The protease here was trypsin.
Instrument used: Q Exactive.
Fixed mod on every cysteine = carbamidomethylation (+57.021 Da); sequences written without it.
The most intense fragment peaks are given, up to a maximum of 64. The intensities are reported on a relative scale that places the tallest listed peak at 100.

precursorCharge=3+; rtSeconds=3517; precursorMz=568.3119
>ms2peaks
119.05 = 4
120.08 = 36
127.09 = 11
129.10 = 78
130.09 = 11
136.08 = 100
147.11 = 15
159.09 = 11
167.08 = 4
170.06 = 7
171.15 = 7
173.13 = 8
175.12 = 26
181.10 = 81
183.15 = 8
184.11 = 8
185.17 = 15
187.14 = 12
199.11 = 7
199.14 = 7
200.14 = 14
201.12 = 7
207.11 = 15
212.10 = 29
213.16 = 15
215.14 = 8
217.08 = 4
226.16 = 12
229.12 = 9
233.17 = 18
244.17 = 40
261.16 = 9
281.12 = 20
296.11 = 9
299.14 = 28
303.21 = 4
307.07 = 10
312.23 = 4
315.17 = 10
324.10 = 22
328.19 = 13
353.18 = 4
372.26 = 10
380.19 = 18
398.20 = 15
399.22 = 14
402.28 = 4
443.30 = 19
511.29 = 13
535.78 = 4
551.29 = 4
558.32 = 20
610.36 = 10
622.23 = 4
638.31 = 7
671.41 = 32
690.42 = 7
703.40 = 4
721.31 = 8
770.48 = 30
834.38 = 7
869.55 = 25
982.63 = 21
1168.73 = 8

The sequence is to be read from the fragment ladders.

With m/z 568.3119 and charge 3+, the precursor has a neutral mass of 1701.914 Da.

y-ion ladder, read starting at the C-terminus, from H2O plus a proton (19.018):
y1 147.11: +128.09 = K
y2 244.17: +97.06 = P
y3 372.26: +128.09 = K
y4 443.30: +71.04 = A
y5 558.32: +115.02 = D
y6 671.41: +113.09 = L/I
y7 770.48: +99.07 = V
y8 869.55: +99.07 = V
y9 982.63: +113.08 = L/I
y11 1168.73: +186.10 = a gap that could be S + V
Mass difference, last y ion to MH+: 534.19 = a gap (residues unknown)

Starting from a proton (1.007), the b series reads from the N-terminus:
b2 324.10: +323.09 = a gap that could be C(+57.02) + Y
b(n) 622.23: +298.13 = a gap (residues unknown)
b(n) 721.31: +99.08 = V
b(n) 834.38: +113.07 = L/I

b 324.10 plus y 1168.73 differs from the neutral mass plus two protons by 211.10 = a gap that could be N + P
b 622.23 plus y 1168.73 differs from the neutral mass plus two protons by 87.03 = S

Sequence with mass gaps: [323.09][211.10]SVLVVLDAKPK. Mass does not tell L from I, so L stands for either.

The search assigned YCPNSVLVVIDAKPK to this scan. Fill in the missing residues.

323.09 Da is YC[Carbamidomethyl], whose residues add up to 323.094.
211.10 Da is PN, whose residues add up to 211.096.
The peptide's calculated mass is 1701.912 Da.

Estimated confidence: near certain
Identified fragments:
* 129.10 = y1-H2O
* 130.09 = y1-NH3
* 136.08 = imm Y
* 147.11 = y1
* 226.16 = y2-H2O
* 244.17 = y2
* 281.12 = internal-PNS-H2O
* 296.11 = a2
* 299.14 = internal-PNS
* 312.23 = internal-VLV
* 315.17 = internal-DAK
* 324.10 = b2
* 328.19 = internal-VID
* 372.26 = y3
* 398.20 = internal-PNSV
* 443.30 = y4
* 511.29 = internal-PNSVL
* 558.32 = y5
* 610.36 = internal-PNSVLV
* 622.23 = b5
* 671.41 = y6
* 690.42 = y13(2+)
* 721.31 = b6
* 770.48 = y7
* 834.38 = b7
* 869.55 = y8
* 982.63 = y9
* 1168.73 = y11